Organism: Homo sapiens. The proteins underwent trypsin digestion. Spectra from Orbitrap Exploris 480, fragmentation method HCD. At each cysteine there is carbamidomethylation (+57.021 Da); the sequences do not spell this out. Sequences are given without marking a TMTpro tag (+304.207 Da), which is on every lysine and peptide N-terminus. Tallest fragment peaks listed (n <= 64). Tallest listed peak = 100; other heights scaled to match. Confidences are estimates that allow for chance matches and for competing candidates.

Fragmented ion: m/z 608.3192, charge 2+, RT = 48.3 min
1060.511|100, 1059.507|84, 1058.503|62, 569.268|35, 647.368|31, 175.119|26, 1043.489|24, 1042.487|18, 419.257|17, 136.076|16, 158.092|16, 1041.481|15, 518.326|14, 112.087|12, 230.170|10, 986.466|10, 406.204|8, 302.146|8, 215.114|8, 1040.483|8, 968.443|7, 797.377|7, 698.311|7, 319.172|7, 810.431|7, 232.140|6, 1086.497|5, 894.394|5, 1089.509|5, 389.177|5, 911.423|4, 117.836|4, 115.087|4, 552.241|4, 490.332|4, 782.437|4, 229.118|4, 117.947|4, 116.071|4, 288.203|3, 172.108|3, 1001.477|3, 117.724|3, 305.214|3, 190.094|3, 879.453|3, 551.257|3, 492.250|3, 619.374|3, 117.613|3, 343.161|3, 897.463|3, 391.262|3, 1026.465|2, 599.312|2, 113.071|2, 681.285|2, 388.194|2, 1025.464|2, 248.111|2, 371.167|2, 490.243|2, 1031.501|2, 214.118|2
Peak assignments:
- y1, 175.119
- y2, 232.140
- y3, 319.172
- y4, 406.204
- y5, 569.268
- y6, 698.311
- y7, 797.377
- b1, 419.257
- b2, 518.326
- b3, 647.368
- b4, 810.431
- b5, 897.463
- y1-NH3, 158.092
- y2-NH3, 215.114
- y3-NH3, 302.146
- y4-H2O, 388.194
- y4-NH3, 389.177
- y5-H2O, 551.257
- y5-NH3, 552.241
- y6-NH3, 681.285
- b5-H2O, 879.453
- a1, 391.262
- a2, 490.332
- a3, 619.374
- a4, 782.437
- precursor-H2O^2+, 599.312
- R-NH3 immonium, 112.087
- Y immonium, 136.076
- cleaved tag, 305.214
Possible sequences:
  NVEYSSGR, 99%
Share of listed intensity explained: 39%
Cleavages seen: 7 of 7
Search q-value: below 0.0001
Protein: C->U-editing enzyme APOBEC-2 (APOBEC2, Q9Y235)
Protein's organism: Homo sapiens
Neutral mass: 1214.624 Da